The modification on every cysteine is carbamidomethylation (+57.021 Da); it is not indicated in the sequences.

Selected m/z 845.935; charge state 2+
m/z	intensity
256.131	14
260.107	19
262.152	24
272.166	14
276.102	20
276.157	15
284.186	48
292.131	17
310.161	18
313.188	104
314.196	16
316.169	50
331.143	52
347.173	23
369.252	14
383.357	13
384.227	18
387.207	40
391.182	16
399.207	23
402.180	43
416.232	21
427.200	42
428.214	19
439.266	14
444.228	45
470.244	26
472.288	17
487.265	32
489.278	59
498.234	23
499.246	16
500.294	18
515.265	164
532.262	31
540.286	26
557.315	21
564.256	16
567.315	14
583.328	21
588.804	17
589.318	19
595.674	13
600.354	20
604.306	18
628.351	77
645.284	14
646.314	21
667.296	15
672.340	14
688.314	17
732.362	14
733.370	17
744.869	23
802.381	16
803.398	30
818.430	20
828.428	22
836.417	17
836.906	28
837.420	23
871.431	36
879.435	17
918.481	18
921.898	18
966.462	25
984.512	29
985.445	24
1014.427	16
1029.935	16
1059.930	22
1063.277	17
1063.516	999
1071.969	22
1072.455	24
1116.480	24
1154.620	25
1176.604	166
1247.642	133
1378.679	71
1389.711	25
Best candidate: LAQMALPYAQDAGVSR (confidence 99%)
Chemical formula: C73H119N21O23S
Bond coverage: 10 of 15
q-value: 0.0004
Measured neutral mass: 1689.855 Da
Order not fixed by the main ion series: L1-Q3, A12-V14, S15-R16
Peak assignments:
m/z 260.107: int(QM)
m/z 262.152: y2
m/z 313.188: b3
m/z 316.169: int(MAL)
m/z 331.143: int(AQM)
m/z 402.180: int(AQMA)
m/z 416.232: a4
m/z 427.200: b4-NH3
m/z 444.228: b4
m/z 489.278: y5
m/z 498.234: b5-NH3
m/z 515.265: b5
m/z 532.262: y10++
m/z 588.804: y11++
m/z 600.354: a6
m/z 604.306: y6
m/z 628.351: b6
m/z 732.362: y7
m/z 744.869: y14-H2O++
m/z 803.398: y8
m/z 837.420: parent-NH3++
m/z 871.431: b8-NH3
m/z 966.462: y9
m/z 1063.516: y10
m/z 1176.604: y11
m/z 1247.642: y12
m/z 1378.679: y13

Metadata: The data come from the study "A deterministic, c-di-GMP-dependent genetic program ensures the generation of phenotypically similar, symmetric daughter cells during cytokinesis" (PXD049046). Source species: Myxococcus xanthus. The peptides come from proteins digested with trypsin. Acquisition: HCD on Orbitrap Exploris 480.